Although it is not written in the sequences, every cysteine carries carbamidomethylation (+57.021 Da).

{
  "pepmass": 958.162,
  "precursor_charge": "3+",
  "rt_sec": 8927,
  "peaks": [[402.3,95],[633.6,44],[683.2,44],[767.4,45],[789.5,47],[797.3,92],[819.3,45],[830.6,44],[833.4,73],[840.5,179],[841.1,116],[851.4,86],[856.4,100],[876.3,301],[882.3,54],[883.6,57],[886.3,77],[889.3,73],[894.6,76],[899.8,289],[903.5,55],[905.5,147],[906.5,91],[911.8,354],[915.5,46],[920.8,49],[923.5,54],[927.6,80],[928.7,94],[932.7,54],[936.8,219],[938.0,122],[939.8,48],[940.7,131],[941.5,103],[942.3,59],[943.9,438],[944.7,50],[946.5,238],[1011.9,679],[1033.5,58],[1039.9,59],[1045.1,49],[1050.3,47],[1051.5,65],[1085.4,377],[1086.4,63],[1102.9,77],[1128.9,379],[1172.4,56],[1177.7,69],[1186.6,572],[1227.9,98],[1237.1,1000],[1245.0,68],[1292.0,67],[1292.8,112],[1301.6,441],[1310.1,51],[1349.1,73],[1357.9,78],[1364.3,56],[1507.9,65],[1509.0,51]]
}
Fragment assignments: 402.3 = y4; 797.3 = y14^2; 830.6 = y8; 833.4 = b8-H2O; 840.5 = y15^2; 851.4 = b8; 876.3 = y16^2; 899.8 = y25-H2O^3 or y25-NH3^3; 905.5 = y25^3; 911.8 = y17^2; 928.7 = y26-H2O^3; 943.9 = b18^2; 1011.9 = y19^2; 1033.5 = b10-H2O; 1051.5 = b10; 1085.4 = y20^2; 1128.9 = y21^2; 1186.6 = y22^2; 1227.9 = y23-H2O^2 or b23-NH3^2; 1237.1 = y23^2; 1301.6 = y24^2; 1357.9 = y25^2
Interpretation: ASLETDSFLSAASFQETTRVLTDAAIK
Match confidence: highly likely, 90%
Mods: none | Share of listed intensity explained: 65% | Cleavages seen: 14 of 26 | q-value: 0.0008 | Source protein: DNA-directed RNA polymerase subunit beta' (rpoC, P37871) | Position in protein: 1126-1152 | Precursor neutral mass: 2871.464 Da

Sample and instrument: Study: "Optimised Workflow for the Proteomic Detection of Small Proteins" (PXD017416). This one is from Bacillus subtilis subsp. subtilis str. 168. Recorded for this sample: strain: 168 trp+; material: cells; extract: Lys-C digest; method: LTQ Orbitrap Elite, CID. Ion dissociation was performed by CID. Expect fragment mass errors of up to 0.5 m/z.